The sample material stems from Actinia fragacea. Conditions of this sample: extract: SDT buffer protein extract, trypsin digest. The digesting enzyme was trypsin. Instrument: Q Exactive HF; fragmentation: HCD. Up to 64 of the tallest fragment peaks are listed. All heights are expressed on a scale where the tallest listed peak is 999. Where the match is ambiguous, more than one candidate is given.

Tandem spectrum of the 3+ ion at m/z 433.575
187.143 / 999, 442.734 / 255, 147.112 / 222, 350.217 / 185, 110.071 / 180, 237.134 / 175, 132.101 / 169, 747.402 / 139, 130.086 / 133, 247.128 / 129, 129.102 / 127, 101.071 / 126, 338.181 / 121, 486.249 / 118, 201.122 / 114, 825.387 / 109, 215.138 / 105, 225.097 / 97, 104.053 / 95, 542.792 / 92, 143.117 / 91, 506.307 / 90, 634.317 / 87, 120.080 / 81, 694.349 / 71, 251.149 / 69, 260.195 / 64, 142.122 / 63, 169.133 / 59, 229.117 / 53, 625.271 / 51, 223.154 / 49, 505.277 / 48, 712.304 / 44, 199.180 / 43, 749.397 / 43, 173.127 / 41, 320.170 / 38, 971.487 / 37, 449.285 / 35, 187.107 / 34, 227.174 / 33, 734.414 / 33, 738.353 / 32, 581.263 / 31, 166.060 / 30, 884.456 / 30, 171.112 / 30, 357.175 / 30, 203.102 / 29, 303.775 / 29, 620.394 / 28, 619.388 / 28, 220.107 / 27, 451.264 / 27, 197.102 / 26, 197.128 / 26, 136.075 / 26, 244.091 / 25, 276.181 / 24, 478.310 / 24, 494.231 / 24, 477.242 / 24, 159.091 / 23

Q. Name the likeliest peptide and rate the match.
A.
- TILSHIENMIK, probability 99%

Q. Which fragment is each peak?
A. imm. M (104.053), imm. H (110.071), y1-H2O+ (129.102), y1-NH3+ (130.086), y1+ (147.112), internal-LS-CO (173.127), a2+ (187.143), internal-SH-CO (197.102), b2-H2O+ (197.128), internal-IL-CO (199.180), internal-LS (201.122), b2+ (215.138), internal-HI-CO (223.154), internal-SH (225.097), internal-IL (227.174), internal-EN (244.091), internal-HI (251.149), y2+ (260.195), internal-LSH-H2O (320.170), internal-LSH (338.181), internal-IEN (357.175), y7++ (442.734), internal-ILSH (451.264), y8-H2O++ (477.242), y8++ (486.249), internal-HIEN (494.231), y4+ (505.277), y9++ (542.792), y5+ (634.317), y6+ (747.402), y7+ (884.456), y8+ (971.487)

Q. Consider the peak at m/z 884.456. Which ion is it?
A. The peak at m/z 884.456 is y7+: the last 7 residues (HIENMIK), charge 1+.

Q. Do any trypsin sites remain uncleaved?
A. The peptide contains none.

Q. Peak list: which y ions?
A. y1, y2, y4, y5, y6, y7, y8 and y9.

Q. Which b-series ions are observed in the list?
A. b2.